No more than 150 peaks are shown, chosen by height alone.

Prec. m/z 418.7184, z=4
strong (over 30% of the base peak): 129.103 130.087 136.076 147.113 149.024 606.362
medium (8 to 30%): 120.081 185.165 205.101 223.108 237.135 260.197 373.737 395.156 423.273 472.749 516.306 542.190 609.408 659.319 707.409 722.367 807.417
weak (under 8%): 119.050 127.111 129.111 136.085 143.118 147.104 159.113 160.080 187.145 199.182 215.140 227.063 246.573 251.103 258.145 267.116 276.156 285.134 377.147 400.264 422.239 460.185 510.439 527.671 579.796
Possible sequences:
- YSGSM[Oxidation]VADVHHVLIK - 99%
Modified residues: oxidation on M5
Elemental formula: C74H118N20O22S
Monoisotopic mass: 1670.8450 Da
Precursor mass error: -0.3 ppm
Cleavages seen: 10 of 14
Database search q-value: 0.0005
Residues whose order the peaks leave open: Y1-S2, G3-S4, A7-D8, H11-V12
Matched peaks: 129.103 [y1-H2O], 130.087 [y1-NH3], 136.076 [immonium Y], 147.113 [y1], 187.145 [y3++], 223.108 [a2], 237.135 [internal VH], 251.103 [b2], 260.197 [y2], 373.737 [y6++], 377.147 [b4-H2O], 395.156 [b4], 423.273 [y7++], 516.306 [y9++], 542.190 [b5], 609.408 [y5]

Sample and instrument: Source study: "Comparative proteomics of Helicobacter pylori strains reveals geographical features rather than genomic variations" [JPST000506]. Experimental condition: organism: Helicobacter pylori. Protein digestion was performed with trypsin.